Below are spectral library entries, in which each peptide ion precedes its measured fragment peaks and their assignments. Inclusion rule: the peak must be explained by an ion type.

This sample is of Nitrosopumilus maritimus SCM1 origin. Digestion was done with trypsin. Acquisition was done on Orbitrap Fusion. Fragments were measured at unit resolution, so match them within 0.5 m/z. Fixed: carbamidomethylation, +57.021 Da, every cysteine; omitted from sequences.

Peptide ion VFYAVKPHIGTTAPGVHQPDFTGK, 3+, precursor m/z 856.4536
1182.66 : 999 = y(11)
930.56 : 916 = y(18)^2+
664.37 : 906 = y(6)
1183.61 : 738 = y(11) 13C
247.12 : 718 = b(2)
481.31 : 697 = b(4)
219.16 : 694 = a(2)
410.21 : 598 = b(3)
1161.18 : 500 = y(22)^2+
591.84 : 465 = y(11)^2+
1385.81 : 456 = b(13)
774.63 : 437 = y(22)^3+
929.53 : 411 = y(8)
1512.78 : 391 = y(15)
952.58 : 383 = b(18)^2+
850.80 : 353 = prec-H2O^3+
1044.09 : 352 = y(20)^2+
994.51 : 338 = y(19)^2+
1079.71 : 323 = y(21)^2+
665.35 : 275 = y(6) 13C
1354.71 : 258 = y(13)
452.26 : 254 = y(4)
204.10 : 241 = y(2)
823.46 : 238 = y(23)^3+
1253.70 : 233 = y(12)
792.43 : 221 = y(7)
382.27 : 216 = a(3)
411.20 : 214 = b(3) 13C
1085.51 : 213 = y(10)
Confidence: 0.99

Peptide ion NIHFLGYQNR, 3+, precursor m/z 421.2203
136.12 : 999 = Y immonium
417.29 : 651 = y(3)
400.23 : 442 = y(3)-NH3
637.34 : 374 = y(5)
120.06 : 300 = F immonium
365.23 : 295 = b(3)
580.35 : 268 = y(4)
289.21 : 256 = y(2)
200.17 : 251 = a(2)
272.15 : 239 = y(2)-NH3
175.12 : 239 = y(1)
418.31 : 205 = y(3) 13C
563.29 : 171 = y(4)-NH3
512.31 : 151 = b(4)
638.37 : 150 = y(5) 13C
897.51 : 150 = y(7)
401.30 : 130 = y(3)-NH3 13C
682.39 : 129 = b(6)
348.18 : 126 = b(3)-NH3
347.23 : 119 = b(3)-H2O
Confidence: 0.99

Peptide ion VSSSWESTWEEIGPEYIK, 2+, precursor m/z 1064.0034
706.45 : 999 = y(6)
1451.79 : 591 = y(12)
1263.73 : 495 = y(10)
1452.77 : 477 = y(12) 13C
1077.56 : 429 = y(9)
1580.82 : 359 = y(13)
1364.75 : 340 = y(11)
819.51 : 337 = y(7)
649.41 : 303 = y(5)
1264.66 : 296 = y(10) 13C
1078.55 : 253 = y(9) 13C
948.48 : 246 = y(8)
159.07 : 191 = W immonium
1581.85 : 189 = y(13) 13C
707.44 : 179 = y(6) 13C
547.27 : 156 = b(5)
519.31 : 144 = a(5)
343.18 : 141 = b(4)-H2O
658.33 : 133 = b(6)-H2O
949.49 : 128 = y(8) 13C
187.14 : 124 = b(2)
1365.72 : 124 = y(11) 13C
820.46 : 117 = y(7) 13C
1562.77 : 111 = y(13)-H2O
246.13 : 110 = a(3)
Confidence: 0.99

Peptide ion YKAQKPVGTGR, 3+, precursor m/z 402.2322
586.40 : 999 = y(6)
136.08 : 445 = Y immonium
390.29 : 408 = y(4)
587.36 : 277 = y(6) 13C
489.37 : 192 = y(5)
714.48 : 137 = y(7)
521.36 : 124 = y(10)^2+
293.68 : 120 = y(6)^2+
357.72 : 102 = y(7)^2+
457.37 : 89 = y(9)^2+
391.28 : 73 = y(4) 13C
715.46 : 69 = y(7) 13C
490.30 : 58 = y(5) 13C
175.19 : 48 = y(1)
292.22 : 47 = b(2)
333.23 : 35 = y(3)
363.31 : 32 = b(3)
842.50 : 29 = y(8)
345.22 : 27 = b(3)-H2O
Confidence: 0.99